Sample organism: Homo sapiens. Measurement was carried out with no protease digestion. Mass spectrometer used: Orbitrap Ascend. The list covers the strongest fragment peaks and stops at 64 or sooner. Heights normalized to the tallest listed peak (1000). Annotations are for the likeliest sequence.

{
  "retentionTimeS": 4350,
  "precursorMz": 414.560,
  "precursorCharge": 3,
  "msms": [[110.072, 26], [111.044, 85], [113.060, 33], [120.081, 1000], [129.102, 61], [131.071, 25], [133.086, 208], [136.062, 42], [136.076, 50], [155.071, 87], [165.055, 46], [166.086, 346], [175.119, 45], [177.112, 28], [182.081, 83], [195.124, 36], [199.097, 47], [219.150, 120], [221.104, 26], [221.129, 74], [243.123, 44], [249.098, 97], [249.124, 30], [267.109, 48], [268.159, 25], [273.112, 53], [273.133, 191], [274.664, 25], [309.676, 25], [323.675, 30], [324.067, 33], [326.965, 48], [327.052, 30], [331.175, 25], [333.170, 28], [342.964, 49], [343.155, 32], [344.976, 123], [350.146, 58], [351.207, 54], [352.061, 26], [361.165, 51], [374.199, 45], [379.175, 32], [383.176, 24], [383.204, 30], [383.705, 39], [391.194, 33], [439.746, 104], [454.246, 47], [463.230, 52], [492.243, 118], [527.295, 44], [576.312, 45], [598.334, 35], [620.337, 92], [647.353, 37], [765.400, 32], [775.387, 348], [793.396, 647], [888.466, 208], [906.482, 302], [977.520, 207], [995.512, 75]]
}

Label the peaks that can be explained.
166.086 → y1
267.109 → b2
793.396 → b6
906.482 → b7
977.520 → b8
249.098 → b2-18
323.675 → b5-18(2+)
775.387 → b6-18
888.466 → b7-18
765.400 → a6
527.295 → internal IRQE
110.072 → imm. H
120.081 → imm. F

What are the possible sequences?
{"EHIRQELAVF": "firm"}

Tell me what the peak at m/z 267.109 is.
The annotation at m/z 267.109 is b2, which stands for the first 2 residues (EH), charge 1+.

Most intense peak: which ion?
The ion observed at m/z 120.081 is imm. F. It represents the immonium ion of phenylalanine.